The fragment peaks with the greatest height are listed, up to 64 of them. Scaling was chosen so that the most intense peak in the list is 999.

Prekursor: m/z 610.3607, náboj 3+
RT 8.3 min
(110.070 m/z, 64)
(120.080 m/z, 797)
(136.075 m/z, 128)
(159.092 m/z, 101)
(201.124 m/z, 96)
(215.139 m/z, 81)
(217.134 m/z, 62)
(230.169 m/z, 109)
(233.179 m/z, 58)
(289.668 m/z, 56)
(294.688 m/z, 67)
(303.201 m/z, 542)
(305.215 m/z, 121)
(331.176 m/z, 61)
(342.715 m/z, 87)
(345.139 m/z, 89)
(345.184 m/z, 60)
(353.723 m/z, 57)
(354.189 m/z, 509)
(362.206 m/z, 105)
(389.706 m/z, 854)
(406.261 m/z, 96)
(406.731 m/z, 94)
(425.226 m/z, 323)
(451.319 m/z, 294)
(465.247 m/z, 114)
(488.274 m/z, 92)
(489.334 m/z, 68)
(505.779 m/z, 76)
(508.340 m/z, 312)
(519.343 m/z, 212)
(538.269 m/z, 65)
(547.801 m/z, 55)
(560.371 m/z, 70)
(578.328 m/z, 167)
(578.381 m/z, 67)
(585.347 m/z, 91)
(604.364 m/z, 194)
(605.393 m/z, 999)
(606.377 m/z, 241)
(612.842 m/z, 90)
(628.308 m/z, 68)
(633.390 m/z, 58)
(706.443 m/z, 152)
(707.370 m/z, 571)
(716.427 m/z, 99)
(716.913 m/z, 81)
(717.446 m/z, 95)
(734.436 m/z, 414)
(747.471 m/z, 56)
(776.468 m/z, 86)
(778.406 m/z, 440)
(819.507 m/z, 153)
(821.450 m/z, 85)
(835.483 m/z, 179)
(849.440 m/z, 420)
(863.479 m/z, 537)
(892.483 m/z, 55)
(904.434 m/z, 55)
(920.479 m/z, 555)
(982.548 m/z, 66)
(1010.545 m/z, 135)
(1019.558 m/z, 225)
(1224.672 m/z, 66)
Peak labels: y1 +K(tmtpro) 451.319, y2 +G 508.340, y3 +P 605.393, y3(2+) 303.201, y4 +T 706.443, y4(2+) 353.723, b1 +(tmtpro)-T 406.261, b2 +I 519.343, b3 +S 606.377, b4 +Q 734.436, b5 +E 863.479, b6 +F 1010.545, b8 +LT 1224.672, y3-17(2+) 294.688, b4-18 716.427, a3 578.381, a5 835.483, a6 982.548, internal IS 201.124, internal LT 215.139, internal SQE 345.139, internal FLT 362.206, imm(F) 120.080, whole tag 305.215
Proposed peptide: (tmtpro)-TISQEFLTPGK(tmtpro)
How sure: 99%
Elemental formula: C71[13C]14H139N15[15N]4O24
Precursor error: +0.6 ppm
Intensity explained: 47%
Backbone bonds with an ion: 10 of 10
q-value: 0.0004
Protein match: Nexilin (NEXN, Q0ZGT2)
Location: 363-373
Protein's organism: Homo sapiens
Measured neutral mass: 1828.060 Da
Residues whose order the peaks leave open: none

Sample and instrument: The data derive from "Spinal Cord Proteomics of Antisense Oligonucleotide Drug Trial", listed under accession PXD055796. Organism: Homo sapiens. Experimental condition: run type: fraction series; material: spinal cord tissue; extract: high-pH reversed-phase peptide fraction; fraction: 05. Digestion of the proteins employed trypsin. Fragmentation by HCD; spectra measured on Orbitrap Astral.